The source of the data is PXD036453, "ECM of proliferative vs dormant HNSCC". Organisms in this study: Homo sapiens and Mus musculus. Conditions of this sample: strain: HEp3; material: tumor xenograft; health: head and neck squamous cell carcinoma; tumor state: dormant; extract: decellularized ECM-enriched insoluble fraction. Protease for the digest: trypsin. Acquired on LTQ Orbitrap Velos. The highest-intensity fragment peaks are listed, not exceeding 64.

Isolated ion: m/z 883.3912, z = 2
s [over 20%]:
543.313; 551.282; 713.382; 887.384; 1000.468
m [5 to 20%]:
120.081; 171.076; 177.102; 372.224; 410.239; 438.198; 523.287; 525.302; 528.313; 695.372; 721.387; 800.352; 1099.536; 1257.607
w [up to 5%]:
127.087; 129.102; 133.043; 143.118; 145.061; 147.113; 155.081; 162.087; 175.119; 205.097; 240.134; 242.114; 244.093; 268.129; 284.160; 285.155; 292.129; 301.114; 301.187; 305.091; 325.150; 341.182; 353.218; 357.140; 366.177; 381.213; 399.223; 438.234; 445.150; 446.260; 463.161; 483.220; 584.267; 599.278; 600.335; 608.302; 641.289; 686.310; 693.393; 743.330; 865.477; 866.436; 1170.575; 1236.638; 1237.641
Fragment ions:
y1	175.12
y5	599.28
y6	686.31
y7	743.33
y8	800.35
y9	887.38
y10	1000.47
y11	1099.54
y12	1170.58
y13	1257.61
b2	205.10
b3	292.13
a2	177.10
internal SGC(cam)	305.09
F immonium	120.08
C(cam) immonium	133.04
Suggested sequence: GFSGC(cam)SAVLSGGSSSSYR
Probability: 99%
Calculated monoisotopic mass: 1764.7737 Da
Precursor mass error: -3.3 ppm
Explained intensity: 27%
Cleavages seen: 12 of 17
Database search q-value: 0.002
Order not shown by the fragments: G1-F2, G4-C5, S14-Y17